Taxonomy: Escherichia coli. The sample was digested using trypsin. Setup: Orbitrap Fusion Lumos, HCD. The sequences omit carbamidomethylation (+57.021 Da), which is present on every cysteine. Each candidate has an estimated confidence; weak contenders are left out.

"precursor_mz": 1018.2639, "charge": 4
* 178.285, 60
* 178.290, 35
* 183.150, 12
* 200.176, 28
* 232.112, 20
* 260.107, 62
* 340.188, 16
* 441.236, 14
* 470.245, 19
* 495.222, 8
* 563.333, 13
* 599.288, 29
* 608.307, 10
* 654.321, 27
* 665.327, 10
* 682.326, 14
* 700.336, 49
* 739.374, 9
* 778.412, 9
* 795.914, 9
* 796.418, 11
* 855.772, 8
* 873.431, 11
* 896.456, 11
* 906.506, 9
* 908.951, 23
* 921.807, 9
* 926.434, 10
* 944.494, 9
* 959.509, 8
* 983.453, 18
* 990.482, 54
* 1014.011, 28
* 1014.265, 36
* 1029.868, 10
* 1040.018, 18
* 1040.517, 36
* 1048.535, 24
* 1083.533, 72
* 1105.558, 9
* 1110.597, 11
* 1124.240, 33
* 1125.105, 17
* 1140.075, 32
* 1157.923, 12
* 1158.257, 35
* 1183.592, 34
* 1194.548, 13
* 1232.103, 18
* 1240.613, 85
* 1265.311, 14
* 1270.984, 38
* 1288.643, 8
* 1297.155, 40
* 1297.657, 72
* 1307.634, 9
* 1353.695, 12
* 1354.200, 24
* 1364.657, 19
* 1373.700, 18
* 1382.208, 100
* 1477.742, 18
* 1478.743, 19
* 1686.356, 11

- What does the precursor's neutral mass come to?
  4069.026 Da [(m/z − 1.00728) × 4].

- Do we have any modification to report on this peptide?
  No modifications to list.

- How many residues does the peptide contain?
  36 amino acid residues.

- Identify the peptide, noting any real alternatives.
  - VCPIETPEGPNIGLINSLSVYAQTNEYGFLETPYRK: 0.99

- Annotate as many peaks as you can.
  - 232.112: a2
- 260.107: b2
- 340.188: internal-PIE
- 441.236: internal-PIET
- 470.245: b4
- 495.222: internal-PEGPN
- 563.333: y4
- 599.288: b5
- 608.307: internal-PEGPNI
- 682.326: b6-H2O
- 700.336: b6
- 873.431: y14++
- 906.506: y7
- 908.951: y15++
- 921.807: y24+++
- 926.434: b8
- 959.509: y25+++
- 983.453: b9
- 990.482: y16++
- 1014.011: prec-NH3++++
- 1014.265: prec-NH3++++ iso1
- 1029.868: y27+++
- 1040.018: y17++
- 1040.517: y17++ iso1
- 1083.533: y18++
- 1110.597: y9
- 1124.240: y30+++
- 1140.075: y19++
- 1157.923: y31+++
- 1158.257: y31+++ iso1
- 1183.592: y20++
- 1194.548: b11
- 1232.103: y21-NH3++
- 1240.613: y21++
- 1270.984: y34+++
- 1288.643: y22-NH3++
- 1297.155: y22++
- 1297.657: y22++ iso1
- 1307.634: b12
- 1353.695: y23++
- 1354.200: y23++ iso1
- 1364.657: b13
- 1373.700: y24-NH3++
- 1382.208: y24++
- 1477.742: b14
- 1478.743: b14 iso1

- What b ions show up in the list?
  b2, b4, b5, b6, b8, b9, b11, b12, b13 and b14.

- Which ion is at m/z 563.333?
  What appears at m/z 563.333 is y4, namely the last 4 residues (PYRK), charge 1+.

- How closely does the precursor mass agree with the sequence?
  Expected m/z 1018.2608; deviation +3.0 ppm.

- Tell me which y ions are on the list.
  y4, y7, y9, y14, y15, y16, y17, y18, y19, y20, y21, y22, y23, y24, y25, y27, y30, y31 and y34.